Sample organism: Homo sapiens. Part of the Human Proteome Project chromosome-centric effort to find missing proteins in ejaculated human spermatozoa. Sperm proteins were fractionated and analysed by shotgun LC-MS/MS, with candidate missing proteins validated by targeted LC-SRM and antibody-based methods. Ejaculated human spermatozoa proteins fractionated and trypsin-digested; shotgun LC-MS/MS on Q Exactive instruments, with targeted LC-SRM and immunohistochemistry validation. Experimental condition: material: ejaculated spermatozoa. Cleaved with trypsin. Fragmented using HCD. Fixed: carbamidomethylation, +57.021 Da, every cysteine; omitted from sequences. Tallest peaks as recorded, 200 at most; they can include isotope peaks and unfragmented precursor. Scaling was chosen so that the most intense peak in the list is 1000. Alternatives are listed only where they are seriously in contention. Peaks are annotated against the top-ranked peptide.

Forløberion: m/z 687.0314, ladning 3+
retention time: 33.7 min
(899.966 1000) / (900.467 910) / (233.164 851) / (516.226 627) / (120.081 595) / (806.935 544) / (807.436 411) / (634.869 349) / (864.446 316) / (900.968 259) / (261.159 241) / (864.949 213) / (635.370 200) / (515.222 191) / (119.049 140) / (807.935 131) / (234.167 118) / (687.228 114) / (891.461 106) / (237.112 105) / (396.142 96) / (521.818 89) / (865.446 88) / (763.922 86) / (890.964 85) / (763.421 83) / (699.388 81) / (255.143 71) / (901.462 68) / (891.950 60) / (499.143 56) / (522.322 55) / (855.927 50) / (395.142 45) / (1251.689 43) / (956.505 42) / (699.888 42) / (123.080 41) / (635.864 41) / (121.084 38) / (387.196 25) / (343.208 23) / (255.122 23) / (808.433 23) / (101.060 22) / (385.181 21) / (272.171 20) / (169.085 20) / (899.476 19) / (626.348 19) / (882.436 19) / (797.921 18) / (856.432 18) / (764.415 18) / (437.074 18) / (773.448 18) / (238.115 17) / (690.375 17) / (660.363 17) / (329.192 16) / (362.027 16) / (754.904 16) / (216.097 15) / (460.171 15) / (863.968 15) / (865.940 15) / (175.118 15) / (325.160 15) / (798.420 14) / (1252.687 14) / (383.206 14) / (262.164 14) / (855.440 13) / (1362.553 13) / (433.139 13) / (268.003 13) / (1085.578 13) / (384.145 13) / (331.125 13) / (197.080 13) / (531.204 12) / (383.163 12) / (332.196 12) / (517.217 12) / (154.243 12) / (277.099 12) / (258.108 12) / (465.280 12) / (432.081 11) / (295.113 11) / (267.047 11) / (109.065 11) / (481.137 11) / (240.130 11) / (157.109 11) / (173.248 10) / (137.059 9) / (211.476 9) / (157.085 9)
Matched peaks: 120.081 -> Imm-F | 121.084 -> Imm-F isotope | 157.109 -> y1-H2O+ | 175.118 -> y1+ | 216.097 -> int. SQ | 233.164 -> a2+ | 234.167 -> a2+ isotope | 255.143 -> y2-NH3+ | 258.108 -> int. QE | 261.159 -> b2+ | 262.164 -> b2+ isotope | 272.171 -> y2+ | 331.125 -> int. N(deam)SQ | 332.196 -> b3+ | 465.280 -> y8++ | 521.818 -> y9++ | 522.322 -> y9++ isotope | 626.348 -> y11-NH3++ | 634.869 -> y11++ | 635.370 -> y11++ isotope | 660.363 -> y6+ | 699.388 -> y12++ | 699.888 -> y12++ isotope | 754.904 -> y13-NH3++ | 763.421 -> y13++ | 763.922 -> y13++ isotope | 773.448 -> y7+ | 797.921 -> y14-H2O++ | 798.420 -> y14-H2O++ isotope | 806.935 -> y14++ | 807.436 -> y14++ isotope | 807.935 -> y14++ 2nd isotope | 808.433 -> y14++ 3rd isotope | 855.440 -> y15-H2O++ | 855.927 -> y15-NH3++ | 856.432 -> y15-NH3++ isotope | 864.446 -> y15++ | 864.949 -> y15++ isotope | 865.446 -> y15++ 2nd isotope | 890.964 -> y16-H2O++ | 891.461 -> y16-H2O++ isotope | 899.966 -> y16++ | 900.467 -> y16++ isotope | 900.968 -> y16++ 2nd isotope | 901.462 -> y16++ 3rd isotope | 956.505 -> y17++
First choice: FIAN(deam)SQEPEIRLTSSLPR [99%]
Modified residues: deamidation on N4
Formula: C90H147N25O30
Monoisotopic mass: 2058.0746 Da
From protein: Protein MENT (MENT, Q9BUN1)